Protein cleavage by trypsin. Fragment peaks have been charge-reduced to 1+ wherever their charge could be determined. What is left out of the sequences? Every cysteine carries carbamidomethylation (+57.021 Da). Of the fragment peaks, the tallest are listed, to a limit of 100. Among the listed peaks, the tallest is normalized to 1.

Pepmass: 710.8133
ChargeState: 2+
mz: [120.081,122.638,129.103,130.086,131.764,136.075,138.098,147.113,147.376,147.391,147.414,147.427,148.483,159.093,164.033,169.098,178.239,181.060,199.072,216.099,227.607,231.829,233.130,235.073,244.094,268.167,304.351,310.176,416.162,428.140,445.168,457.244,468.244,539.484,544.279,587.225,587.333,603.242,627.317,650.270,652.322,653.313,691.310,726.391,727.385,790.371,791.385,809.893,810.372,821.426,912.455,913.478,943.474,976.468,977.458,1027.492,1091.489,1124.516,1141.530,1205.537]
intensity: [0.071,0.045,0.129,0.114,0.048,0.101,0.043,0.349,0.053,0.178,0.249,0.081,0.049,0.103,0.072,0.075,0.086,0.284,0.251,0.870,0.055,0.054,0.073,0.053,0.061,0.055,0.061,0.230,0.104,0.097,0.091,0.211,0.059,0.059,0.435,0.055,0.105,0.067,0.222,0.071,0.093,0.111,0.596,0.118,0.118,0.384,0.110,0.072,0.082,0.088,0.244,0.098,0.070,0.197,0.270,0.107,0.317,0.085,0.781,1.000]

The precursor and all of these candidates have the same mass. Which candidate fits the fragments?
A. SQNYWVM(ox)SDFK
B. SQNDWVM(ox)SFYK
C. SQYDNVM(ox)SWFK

B, peptide SQNDWVM(ox)SFYK. Looking at matched b and y ions, we get 4 for A, 11 for B and 3 for C.

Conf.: firm
Ions assigned: 120.08: imm(F), 129.10: y1-H2O, 130.09: y1-NH3, 136.08: imm(Y), 147.11: y1, 159.09: imm(W), 199.07: b2-NH3, 216.10: b2, 235.07: internal-M(ox)S, 310.18: y2, 428.14: b4-NH3, 445.17: b4, 457.24: y3, 544.28: y4, 627.32: y5-CH4SO, 691.31: y5, 790.37: y6, 976.47: y7, 1027.49: y8-CH4SO, 1091.49: y8, 1141.53: y9-CH4SO, 1205.54: y9